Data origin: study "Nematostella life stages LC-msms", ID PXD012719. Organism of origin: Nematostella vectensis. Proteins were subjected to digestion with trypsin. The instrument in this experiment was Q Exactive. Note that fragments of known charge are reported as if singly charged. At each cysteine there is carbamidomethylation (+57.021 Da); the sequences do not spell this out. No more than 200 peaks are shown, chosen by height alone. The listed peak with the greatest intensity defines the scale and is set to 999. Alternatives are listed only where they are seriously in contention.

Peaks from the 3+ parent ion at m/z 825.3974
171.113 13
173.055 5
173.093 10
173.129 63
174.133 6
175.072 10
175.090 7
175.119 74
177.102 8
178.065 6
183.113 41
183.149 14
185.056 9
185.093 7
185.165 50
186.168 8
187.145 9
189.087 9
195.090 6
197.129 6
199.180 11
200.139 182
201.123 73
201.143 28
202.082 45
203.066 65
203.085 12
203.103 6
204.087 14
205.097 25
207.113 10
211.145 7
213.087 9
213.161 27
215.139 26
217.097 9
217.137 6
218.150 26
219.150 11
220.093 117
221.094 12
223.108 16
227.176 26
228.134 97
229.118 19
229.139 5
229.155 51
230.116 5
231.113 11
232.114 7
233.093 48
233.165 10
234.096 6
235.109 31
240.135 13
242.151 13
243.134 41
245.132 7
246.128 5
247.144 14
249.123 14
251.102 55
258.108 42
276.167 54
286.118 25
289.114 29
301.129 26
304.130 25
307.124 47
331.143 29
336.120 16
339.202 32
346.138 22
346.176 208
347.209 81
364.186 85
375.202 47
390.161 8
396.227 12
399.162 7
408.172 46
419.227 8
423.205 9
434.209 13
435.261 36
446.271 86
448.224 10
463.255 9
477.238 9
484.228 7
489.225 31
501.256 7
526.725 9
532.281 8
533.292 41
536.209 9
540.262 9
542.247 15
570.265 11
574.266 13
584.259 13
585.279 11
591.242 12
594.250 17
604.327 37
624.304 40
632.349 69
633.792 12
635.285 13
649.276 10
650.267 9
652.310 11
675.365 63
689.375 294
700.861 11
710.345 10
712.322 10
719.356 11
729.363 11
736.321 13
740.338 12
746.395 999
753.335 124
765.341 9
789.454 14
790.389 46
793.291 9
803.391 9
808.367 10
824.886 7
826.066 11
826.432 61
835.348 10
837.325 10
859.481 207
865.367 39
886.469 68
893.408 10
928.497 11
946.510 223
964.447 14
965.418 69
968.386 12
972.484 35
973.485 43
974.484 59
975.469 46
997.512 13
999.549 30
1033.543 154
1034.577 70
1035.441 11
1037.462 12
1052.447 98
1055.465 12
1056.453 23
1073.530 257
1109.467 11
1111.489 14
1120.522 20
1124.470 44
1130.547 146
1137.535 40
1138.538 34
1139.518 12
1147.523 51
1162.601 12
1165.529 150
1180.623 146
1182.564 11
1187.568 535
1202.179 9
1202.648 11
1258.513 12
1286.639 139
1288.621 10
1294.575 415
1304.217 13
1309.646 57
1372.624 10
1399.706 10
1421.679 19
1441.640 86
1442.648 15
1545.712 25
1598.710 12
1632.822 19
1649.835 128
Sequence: GLCVGHEPDSLEFSSLGGWVATR, almost certain
Mods: only the fixed ones; Mass error: +0.3 ppm; Share of listed intensity explained: 50%; Bond coverage: 17 of 22; From protein: Alkylglycerone-phosphate synthase (NEMVEDRAFT_v1g240794, A7RUJ7); Residues: 246-268; Protein's organism: Nematostella vectensis; Measured neutral mass: 2473.170 Da; Order not shown by the fragments: G1-L2, V4-E7, P8-D9
Ions assigned: 175.119: y1, 276.167: y2, 347.209: y3, 446.271: y4, 632.349: y5, 689.375: y6, 746.395: y7, 859.481: y8, 946.510: y9, 1033.543: y10, 1180.623: y11, 1309.646: y12, 171.113: b2, 331.143: b3, 753.335: b7, 965.418: b9, 1052.447: b10, 526.725: b10(2+), 1165.529: b11, 1294.575: b12, 1441.640: b13, 808.367: b15(2+), 893.408: b17(2+), 729.363: y7-17, 928.497: y9-18, 1162.601: y11-18, 1147.523: b11-18, 574.266: b11-18(2+), 712.322: b13-18(2+), 1137.535: a11, 173.093: AT internal, 173.129: SL-28 internal, 175.072: SS internal, 183.113: SL-18 internal, 185.056: DS-18 internal, 185.093: PD-28 internal, 195.090: GH internal, 201.123: SL internal, 203.066: DS internal, 207.113: FS-28 internal, 213.087: PD internal, 215.139: LE-28 internal, 217.097: FS-18 internal, 228.134: LGG internal, 235.109: FS internal, 243.134: LE internal, 301.129: GGW internal, 477.238: SLEF internal, 542.247: PDSLE internal, 174.133: SL-28 internal M+1, 229.139: LGG internal M+1, 1138.538: a11 M+1, 1442.648: b13 M+1